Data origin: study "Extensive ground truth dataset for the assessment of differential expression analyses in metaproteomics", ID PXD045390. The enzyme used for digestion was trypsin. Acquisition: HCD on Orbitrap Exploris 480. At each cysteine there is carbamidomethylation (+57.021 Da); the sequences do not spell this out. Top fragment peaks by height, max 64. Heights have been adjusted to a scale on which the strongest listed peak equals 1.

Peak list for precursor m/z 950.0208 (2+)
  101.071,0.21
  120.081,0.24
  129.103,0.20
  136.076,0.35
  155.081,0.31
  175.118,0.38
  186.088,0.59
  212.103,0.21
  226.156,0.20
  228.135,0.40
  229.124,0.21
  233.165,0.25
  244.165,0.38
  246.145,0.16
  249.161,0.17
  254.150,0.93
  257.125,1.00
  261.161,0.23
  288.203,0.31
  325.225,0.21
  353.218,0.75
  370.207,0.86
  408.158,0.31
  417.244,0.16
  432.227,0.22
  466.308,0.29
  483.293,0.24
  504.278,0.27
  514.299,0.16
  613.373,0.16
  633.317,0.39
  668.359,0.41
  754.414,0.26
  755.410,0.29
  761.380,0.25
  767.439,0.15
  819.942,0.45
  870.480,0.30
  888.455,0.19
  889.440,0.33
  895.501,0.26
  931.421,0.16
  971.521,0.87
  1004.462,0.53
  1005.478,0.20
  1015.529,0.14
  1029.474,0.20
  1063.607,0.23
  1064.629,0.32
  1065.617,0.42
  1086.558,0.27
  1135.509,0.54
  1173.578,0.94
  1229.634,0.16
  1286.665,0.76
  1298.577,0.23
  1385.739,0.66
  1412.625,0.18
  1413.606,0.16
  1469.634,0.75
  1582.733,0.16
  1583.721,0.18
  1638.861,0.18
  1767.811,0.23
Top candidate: FLPGVVISDPELTVGMPK - 90%
Calculated mass: 1898.0223 Da; Bonds covered: 8 of 17; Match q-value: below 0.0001; Measured neutral mass: 1898.027 Da; Residues the ladder does not order: F1-L2, P3-V5, P10-V14, G15-M16, P17-K18
Assignments: immonium F 120.081, y_1-H2O 129.103, y_2-H2O 226.156, a_2 233.165, y_2 244.165, int. PGV 254.150, b_2 261.161, int. PGVV 353.218, y_4 432.227, b_5 514.299, b_6 613.373, y_16^2 819.942, y_9 971.521, y_10 1086.558, y_11 1173.578, y_12 1286.665, y_13 1385.739, y_16 1638.861
Likely also present: NAALIGAGVGALAGGAIGNYMDQQESELR, 3+, precursor 949.47. Ions: y_1 175.118, b_2 186.088, b_3 257.125, y_2 288.203, b_4 370.207, y_3 417.244, b_5 483.293, y_4 504.278, y_5 633.317, y_6 761.380, b_9 767.439, y_7 889.440, b_11 895.501, y_8 1004.462, y_9 1135.509, y_12 1469.634